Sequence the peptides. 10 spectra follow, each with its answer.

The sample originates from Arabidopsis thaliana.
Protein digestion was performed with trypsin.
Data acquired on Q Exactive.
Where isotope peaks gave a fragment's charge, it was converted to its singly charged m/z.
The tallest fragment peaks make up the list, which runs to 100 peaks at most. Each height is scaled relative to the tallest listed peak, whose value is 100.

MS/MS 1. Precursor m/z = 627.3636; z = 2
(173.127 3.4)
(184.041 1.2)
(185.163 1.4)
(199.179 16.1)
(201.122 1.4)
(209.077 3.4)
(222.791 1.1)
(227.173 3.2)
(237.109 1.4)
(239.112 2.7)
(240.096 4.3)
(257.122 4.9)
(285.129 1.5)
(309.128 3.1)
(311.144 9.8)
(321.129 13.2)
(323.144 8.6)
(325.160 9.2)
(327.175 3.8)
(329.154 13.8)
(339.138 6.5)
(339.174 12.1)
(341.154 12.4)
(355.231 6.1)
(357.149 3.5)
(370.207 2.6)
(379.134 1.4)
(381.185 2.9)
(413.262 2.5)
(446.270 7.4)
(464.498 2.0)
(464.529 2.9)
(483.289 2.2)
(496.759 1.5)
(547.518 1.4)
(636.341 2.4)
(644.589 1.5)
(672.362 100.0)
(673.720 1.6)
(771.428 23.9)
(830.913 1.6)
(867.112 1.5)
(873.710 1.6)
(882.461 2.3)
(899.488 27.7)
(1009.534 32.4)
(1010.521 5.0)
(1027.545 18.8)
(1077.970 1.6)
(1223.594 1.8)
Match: LIQQVPEGLTR
Conf.: confident, 99%
Molecular formula: C55H96N16O17
Precursor error: -1.0 ppm
Matched intensity: 63%
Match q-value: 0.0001
Residues the ladder does not order: P6-E7, G8-R11
Assigned peaks: y4 at 446.270, y6 at 672.362, y7 at 771.428, y8 at 899.488, y9 at 1027.545, b2 at 227.173, b3 at 355.231, b4 at 483.289, y8-NH3 at 882.461, y9-H2O at 1009.534, y9-NH3 at 1010.521, a2 at 199.179, int(QQ) at 257.122, int(IQQ) at 370.207

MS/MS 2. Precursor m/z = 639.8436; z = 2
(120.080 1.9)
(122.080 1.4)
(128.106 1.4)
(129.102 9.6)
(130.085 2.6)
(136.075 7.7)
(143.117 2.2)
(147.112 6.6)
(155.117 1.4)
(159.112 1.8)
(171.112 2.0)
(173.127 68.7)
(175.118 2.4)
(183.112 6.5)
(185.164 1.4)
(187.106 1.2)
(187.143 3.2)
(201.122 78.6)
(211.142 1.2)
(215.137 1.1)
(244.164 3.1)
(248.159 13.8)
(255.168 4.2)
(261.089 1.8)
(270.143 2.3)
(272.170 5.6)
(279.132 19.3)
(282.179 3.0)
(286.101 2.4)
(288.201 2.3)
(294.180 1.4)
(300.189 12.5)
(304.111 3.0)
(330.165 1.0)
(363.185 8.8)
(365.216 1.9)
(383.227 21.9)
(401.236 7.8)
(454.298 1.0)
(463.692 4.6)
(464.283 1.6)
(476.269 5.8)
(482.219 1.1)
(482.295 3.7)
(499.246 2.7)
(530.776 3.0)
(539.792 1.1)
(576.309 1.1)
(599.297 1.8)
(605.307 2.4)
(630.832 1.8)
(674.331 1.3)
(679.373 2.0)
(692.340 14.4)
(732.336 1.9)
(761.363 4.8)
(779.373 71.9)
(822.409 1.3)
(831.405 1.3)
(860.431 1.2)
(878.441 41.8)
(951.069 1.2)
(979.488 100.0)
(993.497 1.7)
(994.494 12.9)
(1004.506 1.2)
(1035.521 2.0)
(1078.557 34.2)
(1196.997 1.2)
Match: SLVTVSSEIDTK
Conf.: confident, 99%
Molecular formula: C54H95N13O22
Precursor error: +0.9 ppm
Matched intensity: 83%
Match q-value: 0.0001
Residues the ladder does not order: S1-L2
Assigned peaks: y1 at 147.112, y2 at 248.159, y3 at 363.185, y4 at 476.269, y5 at 605.307, y6 at 692.340, y7 at 779.373, y8 at 878.441, y9 at 979.488, y10 at 1078.557, b2 at 201.122, b3 at 300.189, b4 at 401.236, y1-H2O at 129.102, y1-NH3 at 130.085, y6-H2O at 674.331, y7-H2O at 761.363, y8-H2O at 860.431, y10-H2O++ at 530.776, b2-H2O at 183.112, b3-H2O at 282.179, b4-H2O at 383.227, b5-H2O at 482.295, a2 at 173.127, parent-H2O++ at 630.832, int(VS-CO) at 159.112, int(VS) at 187.106, int(SSE-H2O) at 286.101, int(SSE) at 304.111, int(SEI) at 330.165

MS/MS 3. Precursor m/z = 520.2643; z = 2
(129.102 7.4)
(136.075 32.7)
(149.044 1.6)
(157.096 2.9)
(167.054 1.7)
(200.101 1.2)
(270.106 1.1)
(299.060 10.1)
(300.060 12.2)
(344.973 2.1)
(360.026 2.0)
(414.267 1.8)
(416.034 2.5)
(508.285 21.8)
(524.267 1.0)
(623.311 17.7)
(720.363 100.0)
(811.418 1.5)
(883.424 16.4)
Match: GVYPDGLYR
Conf.: confident, 99%
Molecular formula: C48H70N12O14
Precursor error: +0.6 ppm
Matched intensity: 84%
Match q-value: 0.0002
Residues the ladder does not order: G1-V2, G6-R9
Assigned peaks: y4 at 508.285, y5 at 623.311, y6 at 720.363, y7 at 883.424, b2 at 157.096, a2 at 129.102, int(PDG) at 270.106, Y immonium at 136.075

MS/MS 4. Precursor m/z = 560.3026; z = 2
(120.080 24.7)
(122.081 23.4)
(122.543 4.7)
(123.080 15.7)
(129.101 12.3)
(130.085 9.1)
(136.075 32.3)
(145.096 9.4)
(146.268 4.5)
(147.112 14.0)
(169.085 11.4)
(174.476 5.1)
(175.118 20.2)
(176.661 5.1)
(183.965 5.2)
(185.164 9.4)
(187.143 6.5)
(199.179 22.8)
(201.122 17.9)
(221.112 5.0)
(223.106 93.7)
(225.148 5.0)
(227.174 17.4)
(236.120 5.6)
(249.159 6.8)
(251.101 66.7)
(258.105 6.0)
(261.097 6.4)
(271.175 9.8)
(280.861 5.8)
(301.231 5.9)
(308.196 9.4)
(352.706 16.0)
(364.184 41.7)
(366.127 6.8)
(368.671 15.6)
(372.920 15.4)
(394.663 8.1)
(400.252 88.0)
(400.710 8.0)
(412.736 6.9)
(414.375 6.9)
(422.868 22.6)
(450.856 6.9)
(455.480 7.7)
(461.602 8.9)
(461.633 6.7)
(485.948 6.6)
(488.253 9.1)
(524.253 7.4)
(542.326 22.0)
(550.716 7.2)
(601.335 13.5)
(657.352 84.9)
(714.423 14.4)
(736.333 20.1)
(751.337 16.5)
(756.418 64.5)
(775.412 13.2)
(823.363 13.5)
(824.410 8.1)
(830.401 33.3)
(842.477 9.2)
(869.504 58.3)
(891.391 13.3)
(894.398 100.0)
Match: SYLVDAAPGVK
Conf.: probable, 90%
Molecular formula: C51H82N12O16
Precursor error: -5.8 ppm
Matched intensity: 46%
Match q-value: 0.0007
Residues the ladder does not order: S1-Y2, P8-V10
Assigned peaks: y1 at 147.112, y4 at 400.252, y6 at 542.326, y7 at 657.352, y8 at 756.418, y9 at 869.504, b2 at 251.101, b3 at 364.184, y1-H2O at 129.101, y1-NH3 at 130.085, a2 at 223.106, int(DAA) at 258.105, Y immonium at 136.075

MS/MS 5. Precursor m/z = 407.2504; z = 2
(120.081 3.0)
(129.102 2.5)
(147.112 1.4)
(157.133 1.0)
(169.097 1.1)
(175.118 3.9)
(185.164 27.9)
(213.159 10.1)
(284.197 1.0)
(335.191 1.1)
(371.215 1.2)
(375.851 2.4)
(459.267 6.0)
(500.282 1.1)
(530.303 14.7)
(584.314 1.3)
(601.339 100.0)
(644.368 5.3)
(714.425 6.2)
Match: VIAAGNIR
Conf.: confident, 99%
Molecular formula: C35H64N12O10
Precursor error: -0.7 ppm
Matched intensity: 89%
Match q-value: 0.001
Organism: Arabidopsis thaliana
Residues the ladder does not order: G5-I7
Assigned peaks: y1 at 175.118, y4 at 459.267, y5 at 530.303, y6 at 601.339, y7 at 714.425, b2 at 213.159, b3 at 284.197, y6-NH3 at 584.314, a2 at 185.164

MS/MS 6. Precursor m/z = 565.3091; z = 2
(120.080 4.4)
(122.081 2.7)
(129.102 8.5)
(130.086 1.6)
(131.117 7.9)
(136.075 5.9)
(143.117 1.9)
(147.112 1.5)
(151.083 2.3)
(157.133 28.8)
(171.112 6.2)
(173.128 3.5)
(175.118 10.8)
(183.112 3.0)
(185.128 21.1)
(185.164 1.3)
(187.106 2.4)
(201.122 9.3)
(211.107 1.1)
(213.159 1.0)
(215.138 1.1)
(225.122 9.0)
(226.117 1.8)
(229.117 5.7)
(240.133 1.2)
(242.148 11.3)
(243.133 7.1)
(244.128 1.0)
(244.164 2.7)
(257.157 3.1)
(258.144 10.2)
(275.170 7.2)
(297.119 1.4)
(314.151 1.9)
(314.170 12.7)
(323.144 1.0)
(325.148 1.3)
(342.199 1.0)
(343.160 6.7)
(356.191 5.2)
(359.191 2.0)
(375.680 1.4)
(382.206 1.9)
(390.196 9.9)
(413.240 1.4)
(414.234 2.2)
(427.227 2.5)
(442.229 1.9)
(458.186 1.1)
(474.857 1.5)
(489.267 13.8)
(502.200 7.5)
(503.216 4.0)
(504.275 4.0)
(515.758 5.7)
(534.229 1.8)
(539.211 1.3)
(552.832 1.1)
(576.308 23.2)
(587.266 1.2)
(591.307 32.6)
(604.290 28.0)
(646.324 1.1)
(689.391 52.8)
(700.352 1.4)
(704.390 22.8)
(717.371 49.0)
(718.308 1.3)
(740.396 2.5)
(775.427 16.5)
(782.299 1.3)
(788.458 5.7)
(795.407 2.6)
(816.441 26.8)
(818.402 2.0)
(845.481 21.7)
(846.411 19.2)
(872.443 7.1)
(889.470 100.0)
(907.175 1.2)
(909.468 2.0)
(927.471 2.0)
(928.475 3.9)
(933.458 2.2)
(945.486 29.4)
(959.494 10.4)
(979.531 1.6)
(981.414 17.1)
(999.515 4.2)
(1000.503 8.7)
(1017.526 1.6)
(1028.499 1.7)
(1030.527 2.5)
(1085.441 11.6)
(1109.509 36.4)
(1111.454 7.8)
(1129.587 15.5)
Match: ALEVIDVDQK
Conf.: confident, 99%
Molecular formula: C49H84N12O18
Precursor error: +0.9 ppm
Matched intensity: 31%
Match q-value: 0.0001
Residues the ladder does not order: A1-L2
Assigned peaks: y1 at 147.112, y2 at 275.170, y3 at 390.196, y4 at 489.267, y5 at 604.290, y6 at 717.371, y6++ at 359.191, y7 at 816.441, y8 at 945.486, b2 at 185.128, b3 at 314.170, b4 at 413.240, y1-H2O at 129.102, y1-NH3 at 130.086, y2-H2O at 257.157, y2-NH3 at 258.144, y5-NH3 at 587.266, y6-NH3 at 700.352, y8-H2O at 927.471, a2 at 157.133, int(LEV) at 342.199, int(VDQ) at 343.160, int(DVDQ) at 458.186

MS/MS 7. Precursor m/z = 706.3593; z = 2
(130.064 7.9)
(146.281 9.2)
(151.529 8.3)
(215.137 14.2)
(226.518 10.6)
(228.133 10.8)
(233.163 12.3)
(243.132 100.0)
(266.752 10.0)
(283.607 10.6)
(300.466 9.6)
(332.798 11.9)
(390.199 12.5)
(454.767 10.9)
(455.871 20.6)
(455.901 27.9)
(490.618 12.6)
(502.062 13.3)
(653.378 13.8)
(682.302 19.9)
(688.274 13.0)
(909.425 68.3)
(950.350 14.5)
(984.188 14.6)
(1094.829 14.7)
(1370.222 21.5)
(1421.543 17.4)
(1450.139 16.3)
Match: LEFINIFTDDGK
Conf.: probable, 90%
Molecular formula: C65H98N14O21
Precursor error: +0.7 ppm
Matched intensity: 43%
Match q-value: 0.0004
Residues the ladder does not order: L1-E2, N5-I6, F7-K12
Assigned peaks: y6 at 682.302, y8 at 909.425, b2 at 243.132, b3 at 390.199, a2 at 215.137, int(IN) at 228.133

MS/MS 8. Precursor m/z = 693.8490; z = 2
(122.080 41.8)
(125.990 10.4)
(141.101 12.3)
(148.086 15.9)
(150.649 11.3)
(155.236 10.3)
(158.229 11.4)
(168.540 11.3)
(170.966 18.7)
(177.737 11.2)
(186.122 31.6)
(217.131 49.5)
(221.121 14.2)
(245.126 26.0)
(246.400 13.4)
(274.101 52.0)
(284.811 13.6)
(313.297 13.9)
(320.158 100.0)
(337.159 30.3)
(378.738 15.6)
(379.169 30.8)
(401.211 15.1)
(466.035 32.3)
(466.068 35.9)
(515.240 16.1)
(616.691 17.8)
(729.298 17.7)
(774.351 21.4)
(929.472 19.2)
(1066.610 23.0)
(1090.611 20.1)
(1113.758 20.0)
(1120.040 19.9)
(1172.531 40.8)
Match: SDALAGPAPVSTPFG
Conf.: probable, 90%
Molecular formula: C62H95N15O21
Precursor error: +0.5 ppm
Matched intensity: 22%
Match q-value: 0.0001
Residues the ladder does not order: S1-A3, L4-A5, P7-T12, P13-G15
Assigned peaks: y3 at 320.158, y10 at 929.472, b3 at 274.101, b6 at 515.240

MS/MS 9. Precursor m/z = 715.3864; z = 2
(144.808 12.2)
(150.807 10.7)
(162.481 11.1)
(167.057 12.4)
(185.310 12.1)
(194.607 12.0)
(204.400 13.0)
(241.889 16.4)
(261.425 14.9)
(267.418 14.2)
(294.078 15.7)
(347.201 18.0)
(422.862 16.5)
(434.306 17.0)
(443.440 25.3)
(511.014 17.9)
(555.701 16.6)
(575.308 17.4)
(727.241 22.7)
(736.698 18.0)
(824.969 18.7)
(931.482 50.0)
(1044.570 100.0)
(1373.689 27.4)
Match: SAVQLQDLLDATR
Conf.: probable, 90%
Molecular formula: C60H104N18O22
Precursor error: +0.7 ppm
Matched intensity: 36%
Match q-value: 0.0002
Residues the ladder does not order: S1-Q4, Q6-L8, L9-D10, A11-R13
Assigned peaks: y3 at 347.201, y5 at 575.308, y8 at 931.482, y9 at 1044.570

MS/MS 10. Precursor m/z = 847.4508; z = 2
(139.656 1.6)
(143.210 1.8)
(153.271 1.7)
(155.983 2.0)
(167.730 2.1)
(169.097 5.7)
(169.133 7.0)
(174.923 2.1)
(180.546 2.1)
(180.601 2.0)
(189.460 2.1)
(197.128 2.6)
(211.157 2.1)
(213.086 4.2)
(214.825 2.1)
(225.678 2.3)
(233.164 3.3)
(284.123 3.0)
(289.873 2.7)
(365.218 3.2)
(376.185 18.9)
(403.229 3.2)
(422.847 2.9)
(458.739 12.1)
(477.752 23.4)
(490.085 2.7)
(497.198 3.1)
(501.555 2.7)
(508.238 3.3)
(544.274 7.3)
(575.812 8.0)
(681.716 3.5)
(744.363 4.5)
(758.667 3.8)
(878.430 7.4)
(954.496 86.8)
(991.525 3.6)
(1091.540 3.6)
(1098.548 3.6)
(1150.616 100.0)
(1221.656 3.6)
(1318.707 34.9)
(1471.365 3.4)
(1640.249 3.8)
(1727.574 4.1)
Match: IFDPAPVPLTEGGPAGR
Conf.: probable, 90%
Molecular formula: C77H120N20O23
Precursor error: +2.1 ppm
Matched intensity: 77%
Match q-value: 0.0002
Residues the ladder does not order: I1-D3, P6-V7, P8-L9, T10-R17
Assigned peaks: y8 at 744.363, y10 at 954.496, y10++ at 477.752, y12 at 1150.616, y12++ at 575.812, y13 at 1221.656, y14 at 1318.707, b3 at 376.185, b5 at 544.274, a2 at 233.164, int(PA) at 169.097, int(PV-CO) at 169.133, int(PV) at 197.128, int(DP) at 213.086, int(DPA) at 284.123, int(PAPV) at 365.218